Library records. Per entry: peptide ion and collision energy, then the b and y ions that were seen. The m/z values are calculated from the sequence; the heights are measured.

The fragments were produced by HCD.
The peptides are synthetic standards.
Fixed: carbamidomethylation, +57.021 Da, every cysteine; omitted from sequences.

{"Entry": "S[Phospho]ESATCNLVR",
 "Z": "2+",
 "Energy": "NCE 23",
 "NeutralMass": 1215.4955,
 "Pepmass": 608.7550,
 "mz": [175.1190, 274.1874, 297.0482, 384.0803, 387.2714, 455.1174, 460.7346, 501.3144, 661.3450, 762.3927, 833.4298, 920.4619],
 "I": [430, 200, 340, 250, 130, 60, 140, 250, 470, 1000, 670, 700],
 "ann": ["y1", "y2", "b2", "b3", "y3", "b4", "y8++", "y4", "y5", "y6", "y7", "y8"]}

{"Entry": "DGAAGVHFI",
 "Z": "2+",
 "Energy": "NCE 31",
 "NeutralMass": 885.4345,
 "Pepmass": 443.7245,
 "mz": [132.1019, 173.0557, 244.0928, 279.1703, 304.6430, 315.1299, 322.1818, 372.1514, 416.2292, 471.2198, 515.2977, 572.3191, 608.2787, 643.3562, 714.3933, 771.4148],
 "I": [70, 1000, 430, 120, 20, 30, 40, 30, 620, 10, 70, 490, 40, 520, 160, 150],
 "ann": ["y1", "b2", "b3", "y2", "b7++", "b4", "y6++", "b5", "y3", "b6", "y4", "y5", "b7", "y6", "y7", "y8"]}

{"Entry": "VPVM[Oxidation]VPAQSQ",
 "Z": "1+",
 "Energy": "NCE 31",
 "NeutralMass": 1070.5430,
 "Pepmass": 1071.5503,
 "mz": [197.1284, 296.1969, 362.1670, 443.2323, 530.2569, 542.3007, 629.3253, 710.3906, 838.4492],
 "I": [70, 70, 70, 1000, 740, 660, 110, 50, 90],
 "ann": ["b2", "b3", "y3", "b4", "y5", "b5", "y6", "b7", "b8"]}

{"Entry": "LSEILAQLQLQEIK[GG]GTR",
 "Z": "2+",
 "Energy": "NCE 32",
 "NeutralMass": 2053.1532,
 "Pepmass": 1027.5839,
 "mz": [175.1190, 201.1234, 330.1660, 333.1881, 443.2500, 556.3341, 575.3260, 627.3712, 688.4100, 755.4298, 817.4526, 868.5139, 945.5112, 996.5724, 1058.5953, 1186.6538, 1299.7379, 1366.7577, 1427.7965, 1498.8336, 1611.9177],
 "I": [90, 120, 700, 300, 520, 150, 290, 120, 220, 170, 320, 110, 550, 30, 740, 1000, 940, 30, 750, 940, 370],
 "ann": ["y1", "b2", "b3", "y3", "b4", "b5", "y4", "b6", "y5", "b7", "y6", "b8", "y7", "b9", "y8", "y9", "y10", "b12", "y11", "y12", "y13"]}

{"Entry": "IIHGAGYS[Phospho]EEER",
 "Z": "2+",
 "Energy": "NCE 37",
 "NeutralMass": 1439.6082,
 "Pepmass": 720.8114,
 "mz": [175.1190, 227.1754, 304.1616, 364.2343, 421.2558, 433.2041, 492.2929, 549.3143, 562.2467, 607.7273, 729.2451, 1077.3884, 1214.4474],
 "I": [600, 80, 760, 1000, 180, 270, 100, 40, 250, 280, 30, 220, 30],
 "ann": ["y1", "b2", "y2", "b3", "b4", "y3", "b5", "b6", "y4", "y10++", "y5", "y9", "y10"]}

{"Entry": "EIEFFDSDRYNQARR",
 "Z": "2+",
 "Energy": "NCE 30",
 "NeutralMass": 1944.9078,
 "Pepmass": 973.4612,
 "mz": [175.1190, 482.2652, 583.2947, 787.8766, 886.4053, 908.9399, 1771.8035],
 "I": [1000, 600, 550, 100, 400, 100, 150],
 "ann": ["y1", "y7++", "y9++", "y12++", "b14++", "y14++", "b14"]}

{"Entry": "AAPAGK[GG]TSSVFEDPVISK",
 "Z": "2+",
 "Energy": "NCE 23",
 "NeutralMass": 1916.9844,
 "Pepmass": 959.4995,
 "mz": [234.1448, 347.2289, 543.3501, 610.3307, 658.3770, 711.3784, 786.3887, 787.4196, 798.4105, 804.4174, 886.4467, 888.4623, 923.9809, 934.4880, 984.5109, 1033.5564, 1120.5885, 1131.5793, 1207.6205, 1260.6219, 1308.6682, 1375.6488, 1571.7700],
 "I": [60, 40, 150, 50, 30, 30, 20, 20, 20, 60, 20, 1000, 30, 60, 60, 20, 40, 20, 70, 20, 100, 100, 20],
 "ann": ["y2", "y3", "y5", "b6", "y6", "b7", "b15++", "y7", "b8", "y14++", "b17++", "y16++", "y17++", "y8", "b10", "y9", "y10", "b11", "y11", "b12", "y12", "b13", "b15"]}